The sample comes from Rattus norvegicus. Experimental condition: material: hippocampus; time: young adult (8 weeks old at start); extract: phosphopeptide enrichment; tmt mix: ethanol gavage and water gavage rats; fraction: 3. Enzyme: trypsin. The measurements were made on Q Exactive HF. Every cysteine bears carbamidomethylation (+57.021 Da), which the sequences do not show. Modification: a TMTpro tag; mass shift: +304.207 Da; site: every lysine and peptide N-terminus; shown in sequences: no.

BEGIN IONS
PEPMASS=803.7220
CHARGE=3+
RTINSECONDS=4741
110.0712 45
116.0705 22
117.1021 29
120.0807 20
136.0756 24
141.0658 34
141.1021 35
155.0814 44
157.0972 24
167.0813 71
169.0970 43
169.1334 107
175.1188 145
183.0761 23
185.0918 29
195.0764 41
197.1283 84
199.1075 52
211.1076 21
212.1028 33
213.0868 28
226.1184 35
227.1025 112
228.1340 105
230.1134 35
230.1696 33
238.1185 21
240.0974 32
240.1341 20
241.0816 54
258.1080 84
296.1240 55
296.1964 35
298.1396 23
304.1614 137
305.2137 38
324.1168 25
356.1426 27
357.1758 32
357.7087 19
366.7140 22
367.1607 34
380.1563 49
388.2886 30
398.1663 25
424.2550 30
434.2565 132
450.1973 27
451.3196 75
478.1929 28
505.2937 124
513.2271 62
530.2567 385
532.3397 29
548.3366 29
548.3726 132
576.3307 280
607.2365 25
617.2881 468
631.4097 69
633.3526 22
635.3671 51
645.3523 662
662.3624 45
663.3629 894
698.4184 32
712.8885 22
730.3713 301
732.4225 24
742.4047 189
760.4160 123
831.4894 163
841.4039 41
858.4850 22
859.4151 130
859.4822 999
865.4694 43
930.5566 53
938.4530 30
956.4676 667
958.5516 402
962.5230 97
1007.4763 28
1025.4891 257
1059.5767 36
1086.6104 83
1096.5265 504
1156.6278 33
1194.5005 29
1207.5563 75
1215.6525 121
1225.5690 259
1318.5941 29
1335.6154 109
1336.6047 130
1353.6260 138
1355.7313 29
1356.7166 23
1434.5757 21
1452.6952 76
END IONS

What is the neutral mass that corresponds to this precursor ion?
It is 2408.144 Da, since (m/z − 1.00728) × 3 gives that value.

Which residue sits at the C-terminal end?
Arginine (R)

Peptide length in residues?
19 amino acid residues.

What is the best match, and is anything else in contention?
EAASPVVQEAS(+79.97)PELSPEER (0.99)

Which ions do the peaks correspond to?
157.10: int. SP-CO; 167.08: int. SP-H2O; 169.13: int. PV-CO; 175.12: y1; 185.09: int. SP; 197.13: int. PV; 199.11: int. PE-CO; 212.10: int. AAS-H2O; 227.10: int. PE; 228.13: int. VQ; 230.11: int. AAS; 240.10: int. QE-H2O; 258.11: int. QE; 296.20: int. PVV; 304.16: y2; 305.21: cleaved tag; 356.14: int. PEE; 357.18: y6-NH3++; 424.26: int. PVVQ; 434.26: b1; 505.29: b2; 513.23: y4-NH3; 530.26: y4; 548.34: a3; 576.33: b3; 617.29: y5; 635.37: a4; 645.35: b4-H2O; 663.36: b4; 730.37: y6; 732.42: a5; 742.40: b5-H2O; 760.42: b5; 831.49: a6; 841.40: y7-H2O; 859.42: y7; 859.48: b6; 930.56: a7; 938.45: y8-H2O; 956.47: y8; 958.55: b7; 1025.49: y9-H3PO4; 1086.61: b8; 1096.53: y10-H3PO4; 1194.50: y10; 1215.65: b9; 1225.57: y11-H3PO4; 1353.63: y12-H3PO4; 1434.58: y12-NH3; 1452.70: y13-H3PO4

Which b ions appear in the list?
b1, b2, b3, b4, b5, b6, b7, b8 and b9.

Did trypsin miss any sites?
None present.

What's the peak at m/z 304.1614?
m/z 304.1614 is y2: the last 2 residues (ER), charge 1+.